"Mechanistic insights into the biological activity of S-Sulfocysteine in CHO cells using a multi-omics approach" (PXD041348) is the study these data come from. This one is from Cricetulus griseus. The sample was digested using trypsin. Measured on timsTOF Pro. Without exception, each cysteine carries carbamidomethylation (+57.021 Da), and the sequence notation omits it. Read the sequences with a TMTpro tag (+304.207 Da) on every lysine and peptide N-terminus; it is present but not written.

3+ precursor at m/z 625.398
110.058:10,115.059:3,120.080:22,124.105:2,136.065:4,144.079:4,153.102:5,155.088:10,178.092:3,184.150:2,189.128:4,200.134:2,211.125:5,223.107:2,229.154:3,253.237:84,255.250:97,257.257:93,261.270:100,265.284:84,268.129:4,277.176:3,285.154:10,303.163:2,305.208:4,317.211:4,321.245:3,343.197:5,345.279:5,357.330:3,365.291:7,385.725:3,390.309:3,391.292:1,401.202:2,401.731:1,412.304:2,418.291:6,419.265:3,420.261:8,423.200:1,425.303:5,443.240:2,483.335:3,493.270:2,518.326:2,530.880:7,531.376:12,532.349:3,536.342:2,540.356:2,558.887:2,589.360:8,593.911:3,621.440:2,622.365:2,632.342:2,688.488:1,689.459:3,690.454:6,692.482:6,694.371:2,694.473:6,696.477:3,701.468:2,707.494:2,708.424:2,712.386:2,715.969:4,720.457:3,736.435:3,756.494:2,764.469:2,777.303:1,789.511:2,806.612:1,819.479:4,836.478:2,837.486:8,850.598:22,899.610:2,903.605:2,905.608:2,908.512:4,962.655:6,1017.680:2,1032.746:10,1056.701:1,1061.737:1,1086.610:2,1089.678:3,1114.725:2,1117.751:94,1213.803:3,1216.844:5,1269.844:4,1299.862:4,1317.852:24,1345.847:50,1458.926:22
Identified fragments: 285.154 (y3-18), 303.163 (y3), 390.309 (a1), 418.291 (b1), 530.880 (b4(2+)), 850.598 (b2), 1117.751 (b5), 1317.852 (a7), 1345.847 (b7), 1458.926 (b8)
Interpretation: IKPLGPMLLNGL
Conf.: very strong
Could also be: none
Chemical formula: C75[13C]14H154N16[15N]4O20S; Bonds covered: 7 of 11; Protein match: Proteasome adapter and scaffold protein ECM29 (Ecpas, A0A9J7JAL6); Organism: Cricetulus griseus; Precursor neutral mass: 1873.172 Da; Termini: one end was not made by the enzyme